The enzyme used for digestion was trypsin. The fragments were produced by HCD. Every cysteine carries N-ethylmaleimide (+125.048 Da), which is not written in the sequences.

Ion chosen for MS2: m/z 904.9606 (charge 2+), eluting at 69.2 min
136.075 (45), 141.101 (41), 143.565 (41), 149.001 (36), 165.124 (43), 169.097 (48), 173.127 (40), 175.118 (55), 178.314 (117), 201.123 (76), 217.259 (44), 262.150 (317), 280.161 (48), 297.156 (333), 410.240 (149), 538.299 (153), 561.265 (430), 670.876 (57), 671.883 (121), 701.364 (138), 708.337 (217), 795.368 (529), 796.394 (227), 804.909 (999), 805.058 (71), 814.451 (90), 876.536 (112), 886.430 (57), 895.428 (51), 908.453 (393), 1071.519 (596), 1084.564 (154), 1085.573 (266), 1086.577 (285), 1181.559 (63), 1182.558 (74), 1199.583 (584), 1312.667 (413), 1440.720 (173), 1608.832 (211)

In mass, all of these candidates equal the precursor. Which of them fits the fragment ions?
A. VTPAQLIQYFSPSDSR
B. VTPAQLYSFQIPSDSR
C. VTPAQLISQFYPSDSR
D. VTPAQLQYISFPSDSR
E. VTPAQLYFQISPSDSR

Best fit: D

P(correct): 99%
Peak assignments: immonium Y at 136.08, internal PA at 169.10, a2 at 173.13, y1 at 175.12, b2 at 201.12, y2 at 262.15, internal PAQ at 297.16, internal PAQL at 410.24, internal PAQLQ at 538.30, y5 at 561.27, internal PAQLQY at 701.36, y6 at 708.34, y7 at 795.37, y14-NH3++ at 796.39, y14++ at 804.91, y8 at 908.45, y9 at 1071.52, b10-NH3 at 1084.56, y10-H2O at 1181.56, y10-NH3 at 1182.56, y10 at 1199.58, y11 at 1312.67, y12 at 1440.72